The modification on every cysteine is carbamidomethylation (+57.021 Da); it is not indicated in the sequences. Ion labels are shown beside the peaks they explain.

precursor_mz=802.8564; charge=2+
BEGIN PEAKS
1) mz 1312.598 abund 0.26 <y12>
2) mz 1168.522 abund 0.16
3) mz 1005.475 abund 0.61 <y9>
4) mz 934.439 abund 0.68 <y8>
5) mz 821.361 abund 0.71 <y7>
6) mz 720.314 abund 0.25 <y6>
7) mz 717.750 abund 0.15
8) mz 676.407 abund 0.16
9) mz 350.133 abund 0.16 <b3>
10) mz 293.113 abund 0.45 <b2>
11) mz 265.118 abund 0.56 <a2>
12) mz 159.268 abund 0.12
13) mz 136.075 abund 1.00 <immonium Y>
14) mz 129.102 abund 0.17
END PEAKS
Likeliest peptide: YEGSYALTSEEAER - high
PTMs: none; Mass error: -1.2 ppm; Matched intensity: 86%; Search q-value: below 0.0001; Protein: Caveolae-associated protein 2 (CAVIN2, O95810); Position in protein: 395-408; Observed mass: 1603.698 Da; Order not shown by the fragments: Y1-E2, S4-Y5, S9-R14

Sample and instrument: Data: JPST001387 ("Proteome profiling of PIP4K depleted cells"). Origin (species): Homo sapiens. The sample: strain: U2OS; material: cells. Enzyme used for proteolysis: trypsin. Measurements were performed with Q Exactive as the instrument.